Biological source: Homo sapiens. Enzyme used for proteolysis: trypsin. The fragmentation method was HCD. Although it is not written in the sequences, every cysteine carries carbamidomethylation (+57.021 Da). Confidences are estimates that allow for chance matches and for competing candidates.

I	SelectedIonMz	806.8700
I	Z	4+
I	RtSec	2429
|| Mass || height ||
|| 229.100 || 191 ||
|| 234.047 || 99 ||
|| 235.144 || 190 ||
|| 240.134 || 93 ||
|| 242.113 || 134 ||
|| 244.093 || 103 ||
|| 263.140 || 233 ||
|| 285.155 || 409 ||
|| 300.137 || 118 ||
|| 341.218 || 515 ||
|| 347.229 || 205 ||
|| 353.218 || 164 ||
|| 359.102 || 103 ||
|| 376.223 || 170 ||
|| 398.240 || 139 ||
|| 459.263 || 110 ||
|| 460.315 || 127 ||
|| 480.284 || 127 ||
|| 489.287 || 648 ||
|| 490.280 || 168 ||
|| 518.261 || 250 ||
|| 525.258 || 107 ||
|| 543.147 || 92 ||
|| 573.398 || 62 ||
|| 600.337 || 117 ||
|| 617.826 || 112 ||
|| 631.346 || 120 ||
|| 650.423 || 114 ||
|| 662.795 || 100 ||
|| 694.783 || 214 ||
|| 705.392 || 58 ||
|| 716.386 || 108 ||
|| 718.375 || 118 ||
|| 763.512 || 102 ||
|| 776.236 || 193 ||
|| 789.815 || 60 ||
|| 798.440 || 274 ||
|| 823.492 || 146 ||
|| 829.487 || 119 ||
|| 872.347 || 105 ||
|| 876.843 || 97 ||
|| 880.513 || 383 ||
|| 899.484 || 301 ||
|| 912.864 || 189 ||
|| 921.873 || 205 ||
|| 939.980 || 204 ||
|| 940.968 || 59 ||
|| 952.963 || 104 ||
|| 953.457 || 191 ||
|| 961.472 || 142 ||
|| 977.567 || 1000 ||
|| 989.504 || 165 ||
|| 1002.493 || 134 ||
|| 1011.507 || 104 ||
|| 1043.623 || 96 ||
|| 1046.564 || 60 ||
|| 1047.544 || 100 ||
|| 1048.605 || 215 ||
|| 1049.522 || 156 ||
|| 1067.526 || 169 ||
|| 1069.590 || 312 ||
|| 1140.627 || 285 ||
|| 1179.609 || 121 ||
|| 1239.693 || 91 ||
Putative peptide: [Acetyl]-MDCQECPEGYRVTYTPM[Oxidation]APGSYLISIK
Posterior probability: 75%
Alternative assignments: [Acetyl]-M[Oxidation]DCQECPEGYRVTYTPMAPGSYLISIK (15%)
Localization is not certain.
Source protein: Filamin-A (FLNA, P21333)
Location: 2474-2500
Taxon: Homo sapiens
Precursor neutral mass: 3223.451 Da
Assignments (best match):
| m/z | ion |
|---|---|
| 347.229 | y3 +SIK |
| 460.315 | y4 +I |
| 573.398 | y5 +L |
| 823.492 | y7 +SY |
| 880.513 | y8 +G |
| 977.567 | y9 +P |
| 489.287 | y9++ |
| 1048.605 | y10 +A |
| 480.284 | y9-H2O++ |
| 242.113 | int(PGS) |
| 518.261 | int(PGSYL) |
| 631.346 | int(PGSYLI) |